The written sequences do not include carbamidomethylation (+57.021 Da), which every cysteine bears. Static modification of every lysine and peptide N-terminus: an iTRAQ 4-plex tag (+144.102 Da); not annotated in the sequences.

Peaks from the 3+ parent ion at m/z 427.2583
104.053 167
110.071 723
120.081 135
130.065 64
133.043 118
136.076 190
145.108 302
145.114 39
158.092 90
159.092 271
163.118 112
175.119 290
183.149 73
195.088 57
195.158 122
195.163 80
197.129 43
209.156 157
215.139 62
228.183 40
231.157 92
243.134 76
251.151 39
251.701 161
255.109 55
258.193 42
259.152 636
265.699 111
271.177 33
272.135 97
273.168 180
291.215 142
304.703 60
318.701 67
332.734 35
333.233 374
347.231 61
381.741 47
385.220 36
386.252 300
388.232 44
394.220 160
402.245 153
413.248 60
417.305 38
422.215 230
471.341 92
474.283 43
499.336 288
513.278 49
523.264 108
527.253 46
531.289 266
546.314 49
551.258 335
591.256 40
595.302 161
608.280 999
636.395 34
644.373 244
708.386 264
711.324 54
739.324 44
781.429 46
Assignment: QLLHLELNR
Reliability: 0.99
Modified residues: only the fixed ones | Matched intensity: 34% | Bonds covered: 7 of 8 | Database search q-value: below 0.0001 | Observed mass: 1278.753 Da
Fragment ions:
104.053 167 ?
110.071 723 imm H
120.081 135 ?
130.065 64 ?
133.043 118 ?
136.076 190 ?
145.108 302 whole tag
145.114 39 ?
158.092 90 y1-NH3
159.092 271 ?
163.118 112 ?
175.119 290 y1
183.149 73 ?
195.088 57 ?
195.158 122 ?
195.163 80 ?
197.129 43 ?
209.156 157 ?
215.139 62 ?
228.183 40 ?
231.157 92 ?
243.134 76 ?
251.151 39 ?
251.701 161 ?
255.109 55 ?
258.193 42 ?
259.152 636 ?
265.699 111 ?
271.177 33 ?
272.135 97 y2-NH3
273.168 180 b1
291.215 142 ?
304.703 60 ?
318.701 67 b4++
332.734 35 ?
333.233 374 ?
347.231 61 ?
381.741 47 ?
385.220 36 y3-NH3
386.252 300 b2
388.232 44 ?
394.220 160 ?
402.245 153 y3
413.248 60 ?
417.305 38 ?
422.215 230 ?
471.341 92 a3
474.283 43 ?
499.336 288 b3
513.278 49 y4-H2O
523.264 108 ?
527.253 46 ?
531.289 266 y4
546.314 49 ?
551.258 335 ?
591.256 40 ?
595.302 161 ?
608.280 999 ?
636.395 34 b4
644.373 244 y5
708.386 264 ?
711.324 54 ?
739.324 44 ?
781.429 46 y6

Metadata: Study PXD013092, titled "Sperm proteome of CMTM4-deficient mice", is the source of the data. Species: Mus musculus. Conditions of this sample: material: sperm; itraq mix: Cmtm4 knockout and wild type. Digestion was done with trypsin. The instrument in this experiment was Q Exactive.